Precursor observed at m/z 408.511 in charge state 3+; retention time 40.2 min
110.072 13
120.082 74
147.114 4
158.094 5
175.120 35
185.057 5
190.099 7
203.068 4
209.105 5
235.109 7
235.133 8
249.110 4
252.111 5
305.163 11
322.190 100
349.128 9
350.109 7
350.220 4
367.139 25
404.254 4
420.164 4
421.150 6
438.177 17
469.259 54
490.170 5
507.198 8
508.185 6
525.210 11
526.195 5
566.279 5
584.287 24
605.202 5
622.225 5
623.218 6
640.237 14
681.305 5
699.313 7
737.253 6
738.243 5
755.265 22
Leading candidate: DNHASDDFFR 99%
Modifications: none; Intensity explained: 91%; Protein match: 4-aminobutyrate aminotransferase, mitochondrial (ABAT, P80404); Species: Homo sapiens; Precursor neutral mass: 1222.511 Da; Residues whose order the peaks leave open: D1-H3
Matched peaks: 110.072 Imm-H, 120.082 Imm-F, 158.094 y1-NH3, 175.120 y1, 185.057 internal SD-H2O, 203.068 internal SD, 209.105 internal HA, 235.133 y3++, 252.111 internal NH, 305.163 y2-NH3, 322.190 y2, 349.128 b3-H2O, 350.109 b3-NH3, 367.139 b3, 420.164 b4-H2O, 421.150 b4-NH3, 438.177 b4, 469.259 y3, 507.198 b5-H2O, 508.185 b5-NH3, 525.210 b5, 566.279 y4-H2O, 584.287 y4, 622.225 b6-H2O, 640.237 b6, 681.305 y5-H2O, 699.313 y5, 737.253 b7-H2O, 738.243 b7-NH3, 755.265 b7

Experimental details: The sample is from Homo sapiens. Method used for fragmentation: HCD.